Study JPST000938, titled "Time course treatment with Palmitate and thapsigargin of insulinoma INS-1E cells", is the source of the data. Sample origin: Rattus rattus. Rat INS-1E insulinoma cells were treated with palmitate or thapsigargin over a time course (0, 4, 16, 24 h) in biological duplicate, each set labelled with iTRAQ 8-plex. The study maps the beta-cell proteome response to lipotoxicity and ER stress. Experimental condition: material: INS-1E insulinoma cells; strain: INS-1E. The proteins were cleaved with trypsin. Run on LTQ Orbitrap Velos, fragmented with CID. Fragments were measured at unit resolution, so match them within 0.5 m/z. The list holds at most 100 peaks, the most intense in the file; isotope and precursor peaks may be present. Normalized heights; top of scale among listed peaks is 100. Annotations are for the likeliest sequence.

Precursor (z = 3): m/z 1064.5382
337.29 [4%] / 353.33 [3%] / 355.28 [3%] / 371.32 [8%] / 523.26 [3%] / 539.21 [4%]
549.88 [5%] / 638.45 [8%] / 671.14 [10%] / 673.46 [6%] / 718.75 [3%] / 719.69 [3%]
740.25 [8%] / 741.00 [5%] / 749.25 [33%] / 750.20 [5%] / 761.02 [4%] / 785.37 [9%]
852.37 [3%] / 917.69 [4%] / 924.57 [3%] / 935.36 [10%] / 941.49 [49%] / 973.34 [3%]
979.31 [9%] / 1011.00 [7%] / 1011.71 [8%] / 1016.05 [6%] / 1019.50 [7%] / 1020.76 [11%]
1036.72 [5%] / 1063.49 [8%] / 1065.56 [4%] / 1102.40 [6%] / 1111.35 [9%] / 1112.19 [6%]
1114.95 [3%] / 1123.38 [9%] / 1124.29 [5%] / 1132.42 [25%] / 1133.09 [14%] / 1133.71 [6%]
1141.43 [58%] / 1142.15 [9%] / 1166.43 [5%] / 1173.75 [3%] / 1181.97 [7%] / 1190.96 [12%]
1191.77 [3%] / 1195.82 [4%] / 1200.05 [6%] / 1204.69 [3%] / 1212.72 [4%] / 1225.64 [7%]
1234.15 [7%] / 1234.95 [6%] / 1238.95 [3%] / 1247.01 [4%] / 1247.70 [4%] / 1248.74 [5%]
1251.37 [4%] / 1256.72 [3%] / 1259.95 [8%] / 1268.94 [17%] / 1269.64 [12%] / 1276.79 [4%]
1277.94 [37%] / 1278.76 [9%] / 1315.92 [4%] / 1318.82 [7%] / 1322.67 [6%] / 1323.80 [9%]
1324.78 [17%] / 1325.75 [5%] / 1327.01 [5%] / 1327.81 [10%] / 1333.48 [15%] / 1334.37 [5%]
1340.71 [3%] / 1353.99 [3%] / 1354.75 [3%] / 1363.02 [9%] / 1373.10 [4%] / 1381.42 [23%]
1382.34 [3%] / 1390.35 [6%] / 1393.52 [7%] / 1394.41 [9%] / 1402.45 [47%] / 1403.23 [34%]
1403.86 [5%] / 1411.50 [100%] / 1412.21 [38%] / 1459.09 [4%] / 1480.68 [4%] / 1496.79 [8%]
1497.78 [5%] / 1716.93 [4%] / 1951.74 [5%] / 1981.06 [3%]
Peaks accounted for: [(673.46, "y6"), (337.29, "y6(2+)"), (549.88, "y10(2+)"), (1340.71, "y12"), (671.14, "y12(2+)"), (1496.79, "y13"), (749.25, "y13(2+)"), (1141.43, "y22(2+)"), (1190.96, "y23(2+)"), (1234.15, "y24(2+)"), (1277.94, "y25(2+)"), (1363.02, "y27(2+)"), (1411.50, "y28(2+)"), (941.49, "y28(3+)"), (979.31, "y29(3+)"), (371.32, "b3"), (539.21, "b5"), (638.45, "b6"), (1981.06, "b20"), (1195.82, "b24(2+)"), (785.37, "y7-NH3"), (1322.67, "y12-H2O"), (1323.80, "y12-NH3"), (1402.45, "y28-H2O(2+)"), (935.36, "y28-H2O(3+)"), (1132.42, "y22-H2O(2+) or y22-NH3(2+)"), (1268.94, "y25-H2O(2+) or y25-NH3(2+)"), (1497.78, "y13+i")]
Suggested sequence: [Acetyl]-SQLPAVSSVPQTGAASGDRELPQAEVGGERR - probable, 90%
Mods: acetylation on the N-terminus; Calculated mass: 3190.5967 Da; Precursor error: -1.2 ppm; Backbone bonds with an ion: 14 of 30; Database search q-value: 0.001; Protein match: EP300 interacting inhibitor of differentiation 2 (Eid2, A0ABK0LMG4); Observed mass: 3190.593 Da